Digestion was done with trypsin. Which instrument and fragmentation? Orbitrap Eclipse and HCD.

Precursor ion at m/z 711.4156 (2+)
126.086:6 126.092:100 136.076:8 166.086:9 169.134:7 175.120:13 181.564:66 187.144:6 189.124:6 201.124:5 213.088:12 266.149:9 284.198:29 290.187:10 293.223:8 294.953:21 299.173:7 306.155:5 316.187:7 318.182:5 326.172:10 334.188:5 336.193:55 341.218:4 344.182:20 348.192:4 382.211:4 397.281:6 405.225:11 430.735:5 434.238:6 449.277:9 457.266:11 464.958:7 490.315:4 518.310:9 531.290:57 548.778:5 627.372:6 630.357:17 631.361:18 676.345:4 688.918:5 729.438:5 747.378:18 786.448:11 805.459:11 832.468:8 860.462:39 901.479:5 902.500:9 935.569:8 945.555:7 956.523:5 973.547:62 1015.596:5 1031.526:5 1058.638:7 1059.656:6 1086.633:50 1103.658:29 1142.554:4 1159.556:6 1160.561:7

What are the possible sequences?
APHVLNDLLLK(+42.01)F
Confidence in the match: 0.99
Other contenders: none close

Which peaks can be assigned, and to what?
immonium K(ac)-NH3 (126.09), b9 (973.55), y2 (336.19), b10 (1086.63), b8 (860.46), b7 (747.38), b4 (405.23), y3 (449.28), y1 (166.09), b5 (518.31), a8 (832.47), a10 (1058.64), a9 (945.56), y10^2 (627.37), internal-LLK(+42.01) (397.28), b8^2 (430.74), b9-NH3 (956.52), internal-PHV (334.19), y2-H2O (318.18), b3 (306.16), internal-PHVLND (676.35), a5 (490.32)